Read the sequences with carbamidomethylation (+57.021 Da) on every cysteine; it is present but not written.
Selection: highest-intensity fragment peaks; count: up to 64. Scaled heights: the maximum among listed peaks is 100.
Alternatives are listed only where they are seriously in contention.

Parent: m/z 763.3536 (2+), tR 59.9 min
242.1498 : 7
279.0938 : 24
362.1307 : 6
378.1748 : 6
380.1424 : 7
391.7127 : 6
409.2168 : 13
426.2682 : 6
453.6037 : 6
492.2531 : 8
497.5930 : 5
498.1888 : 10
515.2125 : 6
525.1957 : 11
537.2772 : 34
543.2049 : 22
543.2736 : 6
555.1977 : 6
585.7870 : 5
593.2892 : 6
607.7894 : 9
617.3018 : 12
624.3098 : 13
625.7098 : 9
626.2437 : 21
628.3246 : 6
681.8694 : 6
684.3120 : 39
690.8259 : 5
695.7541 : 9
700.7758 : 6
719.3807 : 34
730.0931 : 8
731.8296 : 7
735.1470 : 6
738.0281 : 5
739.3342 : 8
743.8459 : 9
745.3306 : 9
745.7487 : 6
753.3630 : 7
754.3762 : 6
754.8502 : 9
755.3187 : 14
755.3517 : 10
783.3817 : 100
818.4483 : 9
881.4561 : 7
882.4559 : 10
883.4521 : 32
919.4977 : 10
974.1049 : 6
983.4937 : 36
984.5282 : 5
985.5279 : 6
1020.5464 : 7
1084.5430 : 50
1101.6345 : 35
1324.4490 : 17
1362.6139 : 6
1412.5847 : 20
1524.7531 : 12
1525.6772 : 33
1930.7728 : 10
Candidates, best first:
  YDYTTVVM(ox)GASFR	very strong, 99%
PTMs: oxidation on M8; Precursor mass error: +0.5 ppm; Backbone bonds with an ion: 9 of 12; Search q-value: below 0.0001; Observed mass: 1524.693 Da
Identified fragments: 409.22 is y3, 537.28 is y5, 684.31 is y6, 783.38 is y7, 882.46 is y8, 983.49 is y9, 492.25 is y9(2+), 1084.54 is y10, 624.31 is y11(2+), 1362.61 is y12, 279.09 is b2, 543.20 is b4, 719.38 is y7-CH4SO, 818.45 is y8-CH4SO, 919.50 is y9-CH4SO, 1020.55 is y10-CH4SO, 525.20 is b4-H2O, 626.24 is b5-H2O, 515.21 is a4, 754.85 is prec-NH3(2+), 362.13 is internal DYT-H2O, 380.14 is internal DYT, 755.35 is prec-NH3(2+) 13C

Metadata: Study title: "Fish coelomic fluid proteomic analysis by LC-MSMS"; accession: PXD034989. The peptides result from digestion with trypsin. Which instrument? timsTOF Pro.